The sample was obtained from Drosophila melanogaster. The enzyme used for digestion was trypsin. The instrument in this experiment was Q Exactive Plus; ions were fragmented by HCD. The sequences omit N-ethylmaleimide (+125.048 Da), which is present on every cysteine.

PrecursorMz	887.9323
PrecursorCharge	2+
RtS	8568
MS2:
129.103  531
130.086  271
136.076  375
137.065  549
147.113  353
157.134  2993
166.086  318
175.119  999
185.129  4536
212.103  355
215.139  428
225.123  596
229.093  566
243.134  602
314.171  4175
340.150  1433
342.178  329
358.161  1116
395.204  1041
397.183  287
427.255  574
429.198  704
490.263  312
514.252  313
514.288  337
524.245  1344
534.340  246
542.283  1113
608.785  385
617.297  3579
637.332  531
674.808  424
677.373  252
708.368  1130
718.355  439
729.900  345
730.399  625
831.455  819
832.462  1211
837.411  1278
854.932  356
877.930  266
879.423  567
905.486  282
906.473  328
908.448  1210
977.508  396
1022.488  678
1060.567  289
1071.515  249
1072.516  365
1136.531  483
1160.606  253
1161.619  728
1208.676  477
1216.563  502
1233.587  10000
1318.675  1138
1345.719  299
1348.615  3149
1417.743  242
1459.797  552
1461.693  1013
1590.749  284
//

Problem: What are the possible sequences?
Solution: ALELDPNNAEAIEGYR 99%

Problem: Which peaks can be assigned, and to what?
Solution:
ion	m/z
immonium Y	136.076
a2	157.134
y1	175.119
b2	185.129
int(PN)	212.103
int(LE-CO)	215.139
int(LE-H2O)	225.123
int(NN)	229.093
int(LE)	243.134
b3	314.171
int(ELD-H2O)	340.150
int(ELD)	358.161
y3	395.204
int(PNNA)	397.183
b4	427.255
a5	514.288
y4	524.245
b5	542.283
y11-NH3^2	608.785
y11^2	617.297
y5	637.332
y12^2	674.808
y6	708.368
y7	837.411
parent-NH3^2	879.423
y8	908.448
y9	1022.488
y10	1136.531
y11-NH3	1216.563
y11	1233.587
y12	1348.615
y13	1461.693
y14	1590.749

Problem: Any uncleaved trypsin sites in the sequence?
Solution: There are none.